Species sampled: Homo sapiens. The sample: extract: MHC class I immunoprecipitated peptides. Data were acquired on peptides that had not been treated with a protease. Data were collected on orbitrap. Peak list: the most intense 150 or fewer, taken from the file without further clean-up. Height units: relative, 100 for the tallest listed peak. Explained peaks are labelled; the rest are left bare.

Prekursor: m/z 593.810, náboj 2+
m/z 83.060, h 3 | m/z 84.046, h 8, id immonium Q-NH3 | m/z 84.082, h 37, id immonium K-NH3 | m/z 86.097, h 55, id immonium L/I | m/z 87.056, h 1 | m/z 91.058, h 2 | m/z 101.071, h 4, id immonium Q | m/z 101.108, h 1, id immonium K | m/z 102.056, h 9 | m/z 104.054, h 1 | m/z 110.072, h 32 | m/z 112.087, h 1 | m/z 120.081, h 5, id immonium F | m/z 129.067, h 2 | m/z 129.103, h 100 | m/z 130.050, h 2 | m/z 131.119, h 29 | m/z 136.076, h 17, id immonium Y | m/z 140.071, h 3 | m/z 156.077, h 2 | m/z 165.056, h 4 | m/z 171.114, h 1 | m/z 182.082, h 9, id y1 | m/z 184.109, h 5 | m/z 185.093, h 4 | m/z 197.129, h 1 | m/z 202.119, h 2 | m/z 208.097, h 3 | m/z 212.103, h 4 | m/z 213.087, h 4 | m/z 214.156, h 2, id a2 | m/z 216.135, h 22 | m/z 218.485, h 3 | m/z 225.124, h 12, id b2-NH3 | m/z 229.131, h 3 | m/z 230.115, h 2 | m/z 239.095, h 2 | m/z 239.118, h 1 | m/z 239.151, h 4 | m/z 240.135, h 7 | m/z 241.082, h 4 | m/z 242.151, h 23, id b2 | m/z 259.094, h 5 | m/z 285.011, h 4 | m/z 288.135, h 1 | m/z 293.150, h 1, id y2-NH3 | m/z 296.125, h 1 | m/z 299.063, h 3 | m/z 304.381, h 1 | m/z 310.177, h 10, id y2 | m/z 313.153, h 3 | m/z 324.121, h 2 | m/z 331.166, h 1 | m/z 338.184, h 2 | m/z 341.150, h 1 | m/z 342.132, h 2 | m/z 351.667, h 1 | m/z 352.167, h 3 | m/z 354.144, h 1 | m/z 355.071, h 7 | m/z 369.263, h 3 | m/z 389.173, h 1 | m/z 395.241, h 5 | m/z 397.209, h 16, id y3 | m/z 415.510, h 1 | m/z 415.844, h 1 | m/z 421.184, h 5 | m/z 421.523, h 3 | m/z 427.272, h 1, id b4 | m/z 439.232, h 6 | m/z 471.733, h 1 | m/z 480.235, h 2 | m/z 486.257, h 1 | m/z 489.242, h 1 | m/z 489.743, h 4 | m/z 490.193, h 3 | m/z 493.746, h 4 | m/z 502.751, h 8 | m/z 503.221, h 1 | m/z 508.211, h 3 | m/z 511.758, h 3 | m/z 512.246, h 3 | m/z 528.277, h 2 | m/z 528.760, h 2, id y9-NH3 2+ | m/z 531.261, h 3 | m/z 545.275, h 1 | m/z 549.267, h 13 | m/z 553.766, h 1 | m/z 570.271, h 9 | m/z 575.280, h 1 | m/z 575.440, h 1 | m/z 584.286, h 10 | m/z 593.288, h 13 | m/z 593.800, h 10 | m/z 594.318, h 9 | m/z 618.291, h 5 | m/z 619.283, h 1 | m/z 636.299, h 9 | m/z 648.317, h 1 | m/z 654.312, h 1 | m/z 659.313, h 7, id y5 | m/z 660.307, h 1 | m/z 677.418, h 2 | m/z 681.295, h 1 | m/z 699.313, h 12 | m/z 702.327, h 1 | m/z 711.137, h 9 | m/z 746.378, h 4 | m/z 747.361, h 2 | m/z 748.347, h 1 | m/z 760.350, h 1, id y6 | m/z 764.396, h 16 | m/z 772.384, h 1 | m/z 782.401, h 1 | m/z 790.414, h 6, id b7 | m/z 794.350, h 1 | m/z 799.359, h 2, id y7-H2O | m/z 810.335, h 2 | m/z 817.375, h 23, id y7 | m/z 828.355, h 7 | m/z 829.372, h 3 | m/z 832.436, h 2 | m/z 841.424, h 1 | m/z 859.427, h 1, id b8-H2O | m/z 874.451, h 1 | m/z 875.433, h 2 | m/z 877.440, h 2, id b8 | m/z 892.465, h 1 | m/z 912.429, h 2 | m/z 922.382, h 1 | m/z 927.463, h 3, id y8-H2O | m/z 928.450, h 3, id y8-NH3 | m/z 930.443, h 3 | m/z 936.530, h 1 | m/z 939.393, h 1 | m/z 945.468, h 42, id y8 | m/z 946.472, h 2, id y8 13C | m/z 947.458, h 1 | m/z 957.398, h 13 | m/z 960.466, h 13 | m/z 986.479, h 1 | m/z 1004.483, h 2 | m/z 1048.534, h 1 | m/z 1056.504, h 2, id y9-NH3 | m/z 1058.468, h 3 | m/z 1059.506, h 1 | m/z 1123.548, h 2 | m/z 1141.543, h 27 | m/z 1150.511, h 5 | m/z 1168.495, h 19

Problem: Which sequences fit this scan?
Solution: LQKGTFDSKY
Chance of being right: 99%